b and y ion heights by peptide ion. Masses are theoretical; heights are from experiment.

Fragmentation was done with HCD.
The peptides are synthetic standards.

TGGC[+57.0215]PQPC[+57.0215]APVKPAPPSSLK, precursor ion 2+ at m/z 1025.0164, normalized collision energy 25
376.129 (rel. 0.18) b4
473.181 (rel. 0.03) b5
601.240 (rel. 0.39) b6
628.366 (rel. 0.34) y6
724.900 (rel. 0.13) y14²⁺
796.456 (rel. 0.28) y8
837.456 (rel. 1.00) y16²⁺
858.323 (rel. 0.06) b8
917.471 (rel. 0.07) y17²⁺
924.551 (rel. 0.16) y9
929.360 (rel. 0.28) b9
945.982 (rel. 0.12) y18²⁺
951.964 (rel. 0.14) b19²⁺
1120.672 (rel. 0.33) y11
1125.482 (rel. 0.12) b11
1191.710 (rel. 0.07) y12
1253.577 (rel. 0.10) b12
1421.666 (rel. 0.18) b14
1448.793 (rel. 0.71) y14
1673.904 (rel. 0.10) y16

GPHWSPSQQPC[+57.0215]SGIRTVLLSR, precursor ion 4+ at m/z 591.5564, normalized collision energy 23
331.656 (rel. 0.01) b6²⁺
375.172 (rel. 0.03) b7²⁺
439.201 (rel. 0.10) b8²⁺
453.591 (rel. 0.19) y12³⁺
478.220 (rel. 0.01) b4
488.319 (rel. 0.02) y4
503.230 (rel. 0.25) b9²⁺
538.963 (rel. 0.01) y14³⁺
551.341 (rel. 0.02) y10²⁺
565.252 (rel. 0.02) b5
600.325 (rel. 0.02) y16³⁺
629.335 (rel. 0.01) y17³⁺
631.356 (rel. 0.04) y11²⁺
679.882 (rel. 1.00) y12²⁺
691.362 (rel. 0.01) y18³⁺
730.369 (rel. 0.02) b20³⁺
743.912 (rel. 0.17) y13²⁺
749.337 (rel. 0.05) b7
807.941 (rel. 0.05) y14²⁺
838.392 (rel. 0.03) b15²⁺
877.395 (rel. 0.05) b8
1005.454 (rel. 0.04) b9

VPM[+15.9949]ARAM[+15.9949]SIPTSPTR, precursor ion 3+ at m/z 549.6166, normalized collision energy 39
175.119 (rel. 0.09) y1
187.113 (rel. 0.01) y3²⁺
197.128 (rel. 0.02) b2
276.167 (rel. 0.01) y2
329.680 (rel. 0.11) y6²⁺
344.164 (rel. 0.01) b3
373.219 (rel. 0.08) y3
395.191 (rel. 0.01) b7²⁺
438.707 (rel. 0.02) b8²⁺
460.251 (rel. 0.15) y4
561.299 (rel. 0.21) y5
616.824 (rel. 0.01) y11²⁺
642.339 (rel. 0.02) b6
652.343 (rel. 0.06) y12²⁺
658.352 (rel. 1.00) y6
686.342 (rel. 0.02) b13²⁺
725.861 (rel. 0.04) y13²⁺
771.436 (rel. 0.03) y7
774.387 (rel. 0.02) y14²⁺
789.375 (rel. 0.01) b7
858.468 (rel. 0.02) y8
876.407 (rel. 0.02) b8
989.491 (rel. 0.01) b9

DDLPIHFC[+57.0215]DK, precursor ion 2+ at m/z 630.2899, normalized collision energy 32
147.113 (rel. 0.10) y1
231.061 (rel. 0.29) b2
262.140 (rel. 0.20) y2
344.145 (rel. 0.10) b3
353.652 (rel. 0.17) y5²⁺
410.195 (rel. 0.05) y6²⁺
422.170 (rel. 0.14) y3
441.198 (rel. 0.07) b4
458.721 (rel. 0.75) y7²⁺
515.263 (rel. 0.28) y8²⁺
554.282 (rel. 0.01) b5
569.239 (rel. 0.31) y4
572.776 (rel. 0.02) y9²⁺
691.341 (rel. 0.04) b6
706.298 (rel. 0.52) y5
819.382 (rel. 0.22) y6
916.435 (rel. 1.00) y7
998.440 (rel. 0.02) b8
1029.519 (rel. 0.04) y8
1113.467 (rel. 0.05) b9

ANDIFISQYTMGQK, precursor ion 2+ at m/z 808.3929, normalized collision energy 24
147.113 (rel. 0.05) y1
186.087 (rel. 0.07) b2
275.171 (rel. 0.02) y2
301.114 (rel. 0.74) b3
332.193 (rel. 0.13) y3
414.198 (rel. 0.26) b4
463.233 (rel. 0.07) y4
561.267 (rel. 0.23) b5
564.281 (rel. 0.11) y5
601.797 (rel. 0.02) y10²⁺
674.351 (rel. 0.09) b6
727.344 (rel. 0.15) y6
761.383 (rel. 0.02) b7
855.403 (rel. 0.16) y7
942.435 (rel. 0.97) y8
1052.505 (rel. 0.03) b9
1055.519 (rel. 0.65) y9
1202.587 (rel. 1.00) y10
1315.672 (rel. 0.07) y11
1430.698 (rel. 0.08) y12